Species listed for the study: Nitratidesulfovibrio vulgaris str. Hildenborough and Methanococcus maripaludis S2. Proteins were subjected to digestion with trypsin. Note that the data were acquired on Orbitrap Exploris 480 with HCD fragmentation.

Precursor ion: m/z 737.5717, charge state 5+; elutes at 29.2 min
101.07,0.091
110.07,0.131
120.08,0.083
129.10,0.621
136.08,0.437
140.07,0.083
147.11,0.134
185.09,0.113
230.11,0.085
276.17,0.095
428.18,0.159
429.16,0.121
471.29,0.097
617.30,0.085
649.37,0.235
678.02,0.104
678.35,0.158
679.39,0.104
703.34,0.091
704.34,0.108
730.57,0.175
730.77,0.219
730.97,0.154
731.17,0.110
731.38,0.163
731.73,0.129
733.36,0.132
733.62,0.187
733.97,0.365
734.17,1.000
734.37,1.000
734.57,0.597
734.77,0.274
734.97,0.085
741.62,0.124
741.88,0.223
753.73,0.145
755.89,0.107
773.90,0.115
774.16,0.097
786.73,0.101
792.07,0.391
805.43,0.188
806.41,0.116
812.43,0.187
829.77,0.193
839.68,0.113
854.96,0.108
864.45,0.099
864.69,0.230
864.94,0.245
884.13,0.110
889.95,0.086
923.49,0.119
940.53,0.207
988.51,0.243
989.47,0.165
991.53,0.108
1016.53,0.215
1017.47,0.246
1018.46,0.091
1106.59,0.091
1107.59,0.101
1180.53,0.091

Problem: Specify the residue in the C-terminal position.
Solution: It is lysine (K).

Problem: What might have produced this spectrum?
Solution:
- QTTDFKPSEYLDNIGEHVVGHNYVKYPYNKK (prob. 99%)

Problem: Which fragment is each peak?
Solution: y1 147.11, y5 649.37, y6 812.43, y7 940.53, y12²⁺ 755.89, y13²⁺ 805.43, y14²⁺ 854.96, y15²⁺ 923.49, y17²⁺ 1016.53, y17³⁺ 678.02, y19³⁺ 753.73, y20³⁺ 792.07, y21³⁺ 829.77, y22³⁺ 884.13, y25³⁺ 988.51, b2 230.11, y1-H2O 129.10, b4-H2O 428.18, b4-NH3 429.16, b6-H2O 703.34, b6-NH3 704.34, a1 101.07, prec-H2O⁵⁺ 733.97, prec-NH3⁵⁺ 734.17, PS internal 185.09, FK internal 276.17, Imm-H 110.07, Imm-F 120.08, Imm-Y 136.08, y17³⁺+i 678.35, prec-NH3⁵⁺+i 734.37, prec-NH3⁵⁺+2i 734.57, prec-NH3⁵⁺+3i 734.77